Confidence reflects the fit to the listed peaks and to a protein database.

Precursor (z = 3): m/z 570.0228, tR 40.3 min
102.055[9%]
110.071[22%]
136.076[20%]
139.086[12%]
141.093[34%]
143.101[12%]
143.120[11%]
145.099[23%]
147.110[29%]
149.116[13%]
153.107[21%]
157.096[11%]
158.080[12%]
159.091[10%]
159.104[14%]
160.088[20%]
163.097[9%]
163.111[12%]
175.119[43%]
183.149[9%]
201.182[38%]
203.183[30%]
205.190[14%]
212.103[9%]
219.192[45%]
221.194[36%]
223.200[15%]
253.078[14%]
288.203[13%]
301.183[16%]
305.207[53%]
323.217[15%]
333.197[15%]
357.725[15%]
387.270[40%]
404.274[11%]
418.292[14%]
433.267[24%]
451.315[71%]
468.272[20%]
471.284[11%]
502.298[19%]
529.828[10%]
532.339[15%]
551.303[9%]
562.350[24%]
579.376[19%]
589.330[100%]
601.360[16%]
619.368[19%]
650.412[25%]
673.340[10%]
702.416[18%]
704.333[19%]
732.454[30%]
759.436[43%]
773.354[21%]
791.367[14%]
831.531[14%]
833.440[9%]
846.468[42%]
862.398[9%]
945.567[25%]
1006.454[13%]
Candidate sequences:
#1 (+304.21)-QVSLVNLAQK(+304.21) (99%)
Calculated monoisotopic mass: 1707.0504 Da; Error: -2.3 ppm; Intensity explained: 20%; Bond coverage: 9 of 9; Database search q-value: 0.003; From protein: Vacuolar protein sorting-associated protein 35 (C7M84_002140, A0A423TRP3); Position in protein: 348-357; Measured neutral mass: 1707.047 Da; Termini: one end was not made by the enzyme; Residues whose order the peaks leave open: none
Interpreted peaks:
102.055[9%] unassigned
110.071[22%] unassigned
136.076[20%] unassigned
139.086[12%] unassigned
141.093[34%] unassigned
143.101[12%] unassigned
143.120[11%] unassigned
145.099[23%] unassigned
147.110[29%] unassigned
149.116[13%] unassigned
153.107[21%] unassigned
157.096[11%] unassigned
158.080[12%] unassigned
159.091[10%] unassigned
159.104[14%] unassigned
160.088[20%] unassigned
163.097[9%] unassigned
163.111[12%] unassigned
175.119[43%] unassigned
183.149[9%] unassigned
201.182[38%] unassigned
203.183[30%] unassigned
205.190[14%] unassigned
212.103[9%] unassigned
219.192[45%] unassigned
221.194[36%] unassigned
223.200[15%] unassigned
253.078[14%] unassigned
288.203[13%] unassigned
301.183[16%] unassigned
305.207[53%] unassigned
323.217[15%] unassigned
333.197[15%] unassigned
357.725[15%] unassigned
387.270[40%] unassigned
404.274[11%] unassigned
418.292[14%] unassigned
433.267[24%] b1
451.315[71%] y1
468.272[20%] unassigned
471.284[11%] unassigned
502.298[19%] unassigned
529.828[10%] unassigned
532.339[15%] b2
551.303[9%] unassigned
562.350[24%] y2-NH3
579.376[19%] y2
589.330[100%] unassigned
601.360[16%] b3-H2O
619.368[19%] b3
650.412[25%] y3
673.340[10%] unassigned
702.416[18%] unassigned
704.333[19%] unassigned
732.454[30%] b4
759.436[43%] unassigned
773.354[21%] unassigned
791.367[14%] unassigned
831.531[14%] b5
833.440[9%] unassigned
846.468[42%] unassigned
862.398[9%] unassigned
945.567[25%] b6
1006.454[13%] unassigned

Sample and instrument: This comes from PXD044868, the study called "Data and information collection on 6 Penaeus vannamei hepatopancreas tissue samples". Sample: Penaeus vannamei. Sample conditions: material: hepatopancreas; treatment: white spot syndrome virus infection; time: 12 h post infection. Digestion: trypsin. MS instrument: Q Exactive HF.